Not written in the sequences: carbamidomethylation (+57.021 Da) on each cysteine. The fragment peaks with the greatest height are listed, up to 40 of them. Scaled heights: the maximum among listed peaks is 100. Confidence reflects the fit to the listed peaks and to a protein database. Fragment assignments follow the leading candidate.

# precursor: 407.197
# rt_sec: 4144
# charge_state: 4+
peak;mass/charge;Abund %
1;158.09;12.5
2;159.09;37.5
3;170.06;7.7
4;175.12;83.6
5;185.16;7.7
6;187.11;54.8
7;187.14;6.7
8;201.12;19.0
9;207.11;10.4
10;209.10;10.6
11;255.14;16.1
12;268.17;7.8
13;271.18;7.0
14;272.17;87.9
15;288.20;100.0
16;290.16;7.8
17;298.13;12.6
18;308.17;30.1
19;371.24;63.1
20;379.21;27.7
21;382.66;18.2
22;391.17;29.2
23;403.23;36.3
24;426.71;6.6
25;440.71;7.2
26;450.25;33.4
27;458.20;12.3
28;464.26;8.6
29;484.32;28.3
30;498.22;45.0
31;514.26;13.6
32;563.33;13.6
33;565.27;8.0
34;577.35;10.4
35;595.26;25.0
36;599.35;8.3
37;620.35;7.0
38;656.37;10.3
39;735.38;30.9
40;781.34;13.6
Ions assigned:
288.20 → y2
175.12 → y1
187.11 → a2
498.22 → b8^2
159.09 → imm(W)
403.23 → y3
514.26 → y4-H2O
158.09 → y1-NH3
458.20 → ERGD internal
440.71 → b7^2
271.18 → y2-NH3
Top candidate: DVWHERGDVEDLR (confidence 0.90)
Mods: none; Elemental formula: C69H104N22O24; Calculated mass: 1624.7594 Da; Share of listed intensity explained: 42%; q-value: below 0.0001; Observed mass: 1624.759 Da; Residues the ladder does not order: D1-G7, V9-E10
Looks chimeric with: AVHAALGDIVPR, charge 3, m/z 406.90; its peaks: y2 272.17, b3 308.17, y3 371.24, b4 379.21, b5 450.25, y4 484.32, b6 563.33, y5 599.35, b7 620.35, y6 656.37, b8 735.38

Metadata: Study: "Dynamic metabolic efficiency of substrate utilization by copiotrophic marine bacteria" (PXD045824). Organisms in this study: Alteromonas macleodii and Ruegeria pomeroyi DSS-3. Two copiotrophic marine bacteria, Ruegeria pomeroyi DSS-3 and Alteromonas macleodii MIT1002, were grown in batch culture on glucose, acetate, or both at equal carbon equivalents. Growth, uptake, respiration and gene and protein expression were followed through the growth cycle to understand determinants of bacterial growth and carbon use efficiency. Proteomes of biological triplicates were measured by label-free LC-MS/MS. Sample details: strain: DSS-3; material: cells; medium: glucose + acetate. Digested with trypsin. MS/MS acquired on Orbitrap Fusion.